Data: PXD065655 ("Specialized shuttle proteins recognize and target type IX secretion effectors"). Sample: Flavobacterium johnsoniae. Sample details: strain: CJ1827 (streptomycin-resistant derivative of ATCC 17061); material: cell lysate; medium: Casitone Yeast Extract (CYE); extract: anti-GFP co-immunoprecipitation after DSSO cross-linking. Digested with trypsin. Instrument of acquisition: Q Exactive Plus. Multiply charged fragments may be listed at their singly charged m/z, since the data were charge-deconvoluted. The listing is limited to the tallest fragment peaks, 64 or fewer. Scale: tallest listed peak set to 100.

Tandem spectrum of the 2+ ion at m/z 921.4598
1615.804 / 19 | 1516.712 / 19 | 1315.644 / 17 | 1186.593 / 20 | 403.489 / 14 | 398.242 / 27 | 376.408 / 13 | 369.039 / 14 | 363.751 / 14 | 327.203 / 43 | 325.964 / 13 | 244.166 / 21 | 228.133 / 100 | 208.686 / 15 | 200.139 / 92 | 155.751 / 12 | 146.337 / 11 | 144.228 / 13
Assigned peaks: 244.17 [y2 +PK], 1186.59 [y12], 1315.64 [y13 +E], 228.13 [b2 +[Carbamidomethyl]-AV], 327.20 [b3 +V], 398.24 [b4 +A], 200.14 [a2]
Putative peptide: [Carbamidomethyl]-AVVAEEAAATEEVEAAPK [very low, 35%]
Measured neutral mass: 1840.905 Da